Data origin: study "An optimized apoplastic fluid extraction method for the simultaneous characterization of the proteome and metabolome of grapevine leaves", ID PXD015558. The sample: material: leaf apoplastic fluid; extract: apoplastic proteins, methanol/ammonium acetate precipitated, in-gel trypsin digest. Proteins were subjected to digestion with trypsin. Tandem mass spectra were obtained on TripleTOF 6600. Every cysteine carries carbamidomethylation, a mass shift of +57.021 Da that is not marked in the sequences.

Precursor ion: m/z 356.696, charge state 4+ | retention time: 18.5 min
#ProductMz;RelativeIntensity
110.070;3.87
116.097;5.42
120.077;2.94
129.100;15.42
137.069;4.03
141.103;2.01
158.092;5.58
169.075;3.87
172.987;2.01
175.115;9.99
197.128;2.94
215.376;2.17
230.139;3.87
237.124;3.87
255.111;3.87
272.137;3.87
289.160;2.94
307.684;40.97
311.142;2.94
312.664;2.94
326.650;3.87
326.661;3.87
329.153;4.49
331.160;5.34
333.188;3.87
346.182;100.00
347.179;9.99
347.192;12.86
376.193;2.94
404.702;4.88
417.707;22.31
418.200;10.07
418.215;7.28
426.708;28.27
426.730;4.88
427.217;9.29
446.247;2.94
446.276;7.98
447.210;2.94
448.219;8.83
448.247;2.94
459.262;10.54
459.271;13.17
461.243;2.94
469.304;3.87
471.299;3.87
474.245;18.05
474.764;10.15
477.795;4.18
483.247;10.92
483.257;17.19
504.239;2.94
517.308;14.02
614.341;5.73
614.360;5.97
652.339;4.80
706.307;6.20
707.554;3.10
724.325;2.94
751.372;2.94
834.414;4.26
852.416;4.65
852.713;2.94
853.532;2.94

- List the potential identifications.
  KSN(+0.98)PSHVTIIGNR
Probability: 95%

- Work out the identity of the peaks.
  - y3, 346.182
- b8(2+), 426.708
- b8-18(2+), 417.707
- b9-18(2+), 474.245
- b9(2+), 483.257
- y4, 459.271
- b8-17(2+), 418.200
- y1, 175.115
- y3 13C, 347.179
- b8(2+) 13C, 427.217
- y8-18(2+), 446.276
- b8-18(2+) 13C, 418.215
- y1-17, 158.092
- b3, 331.160
- b8, 852.416
- y3-17, 329.153
- b8-18, 834.414
- immonium H, 110.070
- y4(2+), 230.139
- y2-17, 272.137
- b6(2+), 326.661
- y2, 289.160
- b7(2+), 376.193
- b7, 751.372